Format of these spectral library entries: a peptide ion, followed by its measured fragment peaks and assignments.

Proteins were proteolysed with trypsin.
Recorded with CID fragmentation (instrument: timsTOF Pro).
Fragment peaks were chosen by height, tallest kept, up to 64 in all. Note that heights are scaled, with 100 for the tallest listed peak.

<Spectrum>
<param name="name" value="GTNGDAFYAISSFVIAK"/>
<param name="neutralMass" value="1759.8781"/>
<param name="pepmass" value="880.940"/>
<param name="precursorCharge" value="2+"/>
<moz>371.118 406.207 424.139 427.162 427.246 428.137 430.309 445.165 446.166 488.177 505.212 506.203 514.124 516.166 516.201 529.269 531.217 543.361 544.717 577.364 600.237 605.335 617.271 645.256 646.241 647.366 663.268 664.400 666.278 722.260 731.221 751.429 763.306 765.320 768.393 801.914 802.442 803.161 808.304 809.313 817.947 822.166 826.335 833.338 852.928 863.441 864.520 865.063 865.510 873.935 897.363 935.551 993.438 1010.509 1012.449 1098.615 1220.616 1233.693 1245.685 1246.677 1490.763 1742.867 1757.706 1760.878</moz>
<intensity>2 2 2 2 3 4 4 2 5 3 3 2 4 2 7 2 3 2 3 5 2 2 3 3 9 3 24 4 2 3 2 17 2 2 3 2 3 2 3 4 2 3 10 2 2 3 4 2 4 2 14 24 3 3 2 26 2 2 4 7 2 21 6 100</intensity>
<assignment>"" "" "" "b5-H2O" "" "b5-NH3" "y4" "b5" "" "" "" "" "" "" "b6" "" "" "" "" "y5" "" "" "" "b7-H2O" "b7-NH3" "y6-NH3" "b7" "y6" "" "" "" "y7" "" "" "" "y15²⁺" "" "" "" "b8-NH3" "" "" "b8" "" "" "" "y8" "" "" "" "b9" "y9" "b10-NH3" "" "" "y10" "" "" "y11" "" "" "" "" "precursor"</assignment>
</Spectrum>
Conf.: 99%